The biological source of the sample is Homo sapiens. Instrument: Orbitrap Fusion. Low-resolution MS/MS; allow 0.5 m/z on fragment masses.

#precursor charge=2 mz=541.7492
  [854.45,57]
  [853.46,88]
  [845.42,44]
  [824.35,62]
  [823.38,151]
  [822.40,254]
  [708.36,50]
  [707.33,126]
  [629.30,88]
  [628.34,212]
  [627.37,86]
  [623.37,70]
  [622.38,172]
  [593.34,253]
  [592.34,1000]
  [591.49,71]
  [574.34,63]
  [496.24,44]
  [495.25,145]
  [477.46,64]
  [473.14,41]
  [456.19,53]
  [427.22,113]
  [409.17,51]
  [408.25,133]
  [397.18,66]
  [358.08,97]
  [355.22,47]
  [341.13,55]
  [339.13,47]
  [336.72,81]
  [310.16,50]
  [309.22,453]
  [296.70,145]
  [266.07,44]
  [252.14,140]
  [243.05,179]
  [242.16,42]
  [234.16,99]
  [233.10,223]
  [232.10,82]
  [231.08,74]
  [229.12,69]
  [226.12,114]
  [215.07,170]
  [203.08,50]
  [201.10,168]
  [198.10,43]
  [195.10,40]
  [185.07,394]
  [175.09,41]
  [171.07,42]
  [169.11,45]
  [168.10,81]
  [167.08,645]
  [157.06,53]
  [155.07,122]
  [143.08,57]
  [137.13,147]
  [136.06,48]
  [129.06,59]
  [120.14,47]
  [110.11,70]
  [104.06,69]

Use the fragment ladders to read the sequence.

The precursor ion (m/z 541.7492, charge 2+) has a neutral mass of 1081.484 Da.

y ladder, read from the C-terminal end, beginning with water plus a proton (19.018):
y? 155.07: +136.05 = a gap, left open
y? 252.14: +97.07 = P
y? 309.22: +57.08 = G
y? 408.25: +99.03 = V
y? 495.25: +87.00 = S
y? 592.34: +97.09 = P
y? 707.33: +114.99 = D
y? 822.40: +115.07 = D
Step from the final y ion to the whole peptide (MH+): 260.09 = possibly E + M, or F + L/I, or L/I + M(+15.99), or P + Y (order not shown)

Putting the steps together: [gap 260.09]DDPSVGP[gap 136.05]. This is not a full sequence.

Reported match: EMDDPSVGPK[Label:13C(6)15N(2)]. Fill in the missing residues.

The gap of 260.09 is EM, calculated 260.083.
The gap of 136.05 is K[Label:13C(6)15N(2)], calculated 136.109.
The peptide's calculated mass is 1081.484 Da.

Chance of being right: 99%
Labelled peaks: {"y6": 592.34, "y3": 309.22, "y8": 822.40, "y6 iso1": 593.34, "a2": 233.10, "b2-H2O": 243.05, "y8 iso1": 823.38, "y1-H2O": 137.13, "y5": 495.25, "y6(2+)": 296.70, "y2": 252.14, "y4": 408.25, "y7": 707.33, "y1": 155.07, "b3-H2O": 358.08, "imm M": 104.06, "y6-H2O": 574.34, "y4 iso1": 409.17, "y7 iso1": 708.36, "y5 iso1": 496.24, "b4-H2O": 473.14}